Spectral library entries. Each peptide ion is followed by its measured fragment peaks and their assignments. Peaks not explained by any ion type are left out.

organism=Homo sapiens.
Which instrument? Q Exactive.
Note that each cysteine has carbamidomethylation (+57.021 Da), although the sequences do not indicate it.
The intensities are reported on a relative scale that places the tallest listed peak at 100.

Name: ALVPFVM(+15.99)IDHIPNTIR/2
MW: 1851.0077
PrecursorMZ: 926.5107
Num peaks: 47
157.133 15 a2
175.118 12 y1
185.128 50 b2
185.164 9 internal LV-CO
187.144 3 internal TI-CO
197.128 4 internal VP
213.159 7 internal LV
215.138 7 internal TI
217.133 7 internal PF-CO
245.128 17 internal PF
284.197 8 b3
344.197 11 internal VPF
389.251 3 y3
491.231 10 internal PFVM(+15.99)
561.297 4 b10-H2O^2
581.327 4 y10-CH4SO^2
583.324 5 y5-NH3
600.346 62 y5
604.317 5 y10-H2O^2
613.325 6 y10^2
627.390 4 b6
662.854 11 y11^2
704.390 4 y12-CH4SO^2
713.430 10 y6
719.342 5 internal PFVM(+15.99)ID
736.385 5 y12^2
752.916 53 y13-CH4SO^2
776.409 8 y13-NH3^2
784.914 100 y13^2
802.449 7 y14-CH4SO^2
834.447 10 y14^2
850.489 20 y7
894.512 9 parent-CH4SO^2
895.009 13 parent-CH4SO^2 isotope
965.510 19 y8
1078.605 11 y9
1079.592 6 y9 isotope
1139.589 4 b10
1140.600 4 b10 isotope
1161.638 11 y10-CH4SO
1225.635 8 y10
1252.670 5 b11
1260.700 5 y11-CH4SO
1407.778 4 y12-CH4SO
1471.767 3 y12
1504.820 22 y13-CH4SO
1568.820 27 y13
Probability: 99%

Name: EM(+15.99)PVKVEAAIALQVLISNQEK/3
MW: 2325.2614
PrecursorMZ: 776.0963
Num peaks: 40
185.128 19 internal AI
199.180 17 internal LI-CO
201.122 7 internal IS
213.086 7 b2-CH4SO
227.175 14 internal LI
228.133 7 internal QV
242.149 29 internal LQ
258.111 8 internal QE
258.144 9 y2-H2O
259.075 16 b2-H2O
276.155 14 y2
277.084 29 b2
313.188 20 internal ALQ
404.213 9 y3
455.197 15 b4-H2O
477.242 12 b9-H2O^2
486.247 25 b9^2
518.258 26 y4
520.784 11 y9-H2O^2
521.290 11 y9-H2O^2 isotope
542.789 33 b10^2
578.307 78 b11^2
605.287 99 y5
634.849 25 b12^2
698.877 17 b13^2
718.370 79 y6
748.413 20 b14^2
811.395 8 b7-H2O
831.456 100 y7
882.433 9 b8-H2O
930.524 67 y8
971.485 32 b9
1041.557 19 y9-NH3
1058.578 30 y9
1084.563 27 b10
1137.587 10 b11-H2O
1155.605 42 b11
1156.592 15 b11 isotope
1171.664 10 y10
1268.687 15 b12
Probability: 99%

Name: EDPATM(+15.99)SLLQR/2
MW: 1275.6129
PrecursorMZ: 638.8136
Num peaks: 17
175.118 28 y1
217.083 14 a2
227.066 13 b2-H2O
270.146 9 internal PAT
303.177 15 y2
324.119 20 b3-H2O
416.259 15 y3
484.774 14 y9-CH4SO^2
507.773 28 y9-H2O^2
516.779 100 y9^2
616.377 29 y5
763.404 21 y6
800.468 15 y7-CH4SO
864.459 19 y7
871.488 9 y8-CH4SO
935.492 17 y8
1032.546 12 y9
Probability: 99%